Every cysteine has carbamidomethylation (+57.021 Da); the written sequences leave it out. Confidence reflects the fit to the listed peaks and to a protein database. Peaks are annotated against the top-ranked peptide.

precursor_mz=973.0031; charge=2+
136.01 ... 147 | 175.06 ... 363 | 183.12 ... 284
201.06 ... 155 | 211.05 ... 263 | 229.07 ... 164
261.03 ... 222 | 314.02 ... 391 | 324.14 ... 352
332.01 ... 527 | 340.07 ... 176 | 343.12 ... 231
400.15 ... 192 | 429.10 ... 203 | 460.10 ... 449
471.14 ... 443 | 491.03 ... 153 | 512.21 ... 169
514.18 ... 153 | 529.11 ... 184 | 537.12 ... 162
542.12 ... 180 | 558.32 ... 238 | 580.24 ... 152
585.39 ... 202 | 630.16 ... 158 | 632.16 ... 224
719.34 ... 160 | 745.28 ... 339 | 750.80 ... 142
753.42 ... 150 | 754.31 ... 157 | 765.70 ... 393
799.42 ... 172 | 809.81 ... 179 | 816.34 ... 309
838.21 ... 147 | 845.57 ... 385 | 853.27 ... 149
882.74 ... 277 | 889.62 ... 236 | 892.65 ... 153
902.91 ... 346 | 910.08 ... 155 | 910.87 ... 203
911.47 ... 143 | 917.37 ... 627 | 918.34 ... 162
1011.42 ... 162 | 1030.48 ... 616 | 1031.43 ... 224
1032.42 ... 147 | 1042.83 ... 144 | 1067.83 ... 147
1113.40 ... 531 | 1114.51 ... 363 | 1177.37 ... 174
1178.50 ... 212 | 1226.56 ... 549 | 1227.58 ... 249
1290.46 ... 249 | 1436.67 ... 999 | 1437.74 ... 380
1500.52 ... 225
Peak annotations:
175.06  y1 +R
460.10  y4 +VAD
632.16  y6 +GD
745.28  y7 +L
816.34  y8 +A
917.37  y9 +T
1030.48  y10 +L
1177.37  y11 +M[Oxidation]
1290.46  y12 +I
750.80  y14 2+ +PI
332.01  b3 +ESD
542.12  b5 +IP
343.12  y3-H2O
580.24  y11-H2O 2+
314.02  b3-H2O
514.18  a5
918.34  y9 13C
1031.43  y10 13C
Peptide matches:
1. ESDIPIIM[Oxidation]LTALGDVADR (confidence 0.99)
Modified residues: oxidation on M8
Chemical formula: C83H141N21O30S
Mass error: +2.2 ppm
Backbone bonds with an ion: 12 of 17
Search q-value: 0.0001
Organism: Trichodesmium erythraeum
Precursor neutral mass: 1943.992 Da
Residues whose order the peaks leave open: E1-D3, G13-D14, V15-D17

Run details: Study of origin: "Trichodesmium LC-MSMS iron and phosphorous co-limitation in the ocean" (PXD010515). The sample material stems from Trichodesmium erythraeum IMS101. Recorded for this sample: strain: IMS101. Enzyme used for proteolysis: trypsin. Data acquired on Orbitrap Fusion. Fragment m/z values are accurate only to about 0.5.